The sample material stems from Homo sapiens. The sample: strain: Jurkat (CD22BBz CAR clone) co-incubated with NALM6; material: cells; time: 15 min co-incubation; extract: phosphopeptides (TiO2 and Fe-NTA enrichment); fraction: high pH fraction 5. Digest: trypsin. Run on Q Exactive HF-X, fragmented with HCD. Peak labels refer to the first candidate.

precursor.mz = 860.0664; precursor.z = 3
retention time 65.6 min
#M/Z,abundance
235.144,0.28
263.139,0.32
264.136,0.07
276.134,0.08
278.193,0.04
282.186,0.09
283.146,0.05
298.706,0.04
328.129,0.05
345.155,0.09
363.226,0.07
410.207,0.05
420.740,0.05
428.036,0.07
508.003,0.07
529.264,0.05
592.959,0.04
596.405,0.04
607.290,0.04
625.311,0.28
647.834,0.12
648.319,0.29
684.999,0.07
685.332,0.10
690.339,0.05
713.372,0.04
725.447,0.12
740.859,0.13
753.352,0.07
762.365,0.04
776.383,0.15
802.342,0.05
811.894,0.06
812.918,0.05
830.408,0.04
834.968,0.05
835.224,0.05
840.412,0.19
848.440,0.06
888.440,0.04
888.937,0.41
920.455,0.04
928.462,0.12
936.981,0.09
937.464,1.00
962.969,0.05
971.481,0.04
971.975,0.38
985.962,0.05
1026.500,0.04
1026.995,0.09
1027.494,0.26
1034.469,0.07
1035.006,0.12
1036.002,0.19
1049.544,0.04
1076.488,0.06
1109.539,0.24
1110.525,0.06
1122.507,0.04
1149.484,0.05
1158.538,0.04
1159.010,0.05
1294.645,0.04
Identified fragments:
  596.405 y5
  298.706 y5++
  725.447 y6
  363.226 y6++
  420.740 y7++
  1294.645 y13
  647.834 y13++
  740.859 y15++
  776.383 y16++
  811.894 y17++
  840.412 y18++
  888.937 y19++
  937.464 y20++
  1158.538 y23++
  263.139 b2
  410.207 b3
  928.462 y20-H2O++
  971.975 y21-H3PO4++
  1036.002 y22-H3PO4++
  1076.488 y22-NH3++
  1109.539 y23-H3PO4++
  607.290 b5-H3PO4
  235.144 a2
  276.134 internal FQ
Call: VYFQS[Phospho]PPGAAGEGPGGADDEGPVR[Label:13C(6)]R[Label:13C(6)] (prob. 99%)
Modified residues: phosphorylation on S5, a heavy SILAC label on R24 and a heavy SILAC label on R25
Precursor mass error: +3.3 ppm
Taxon: Homo sapiens
Order not fixed by the main ion series: V1-Y2, Q4-S5, G11-E12, G13-D18, G21-R25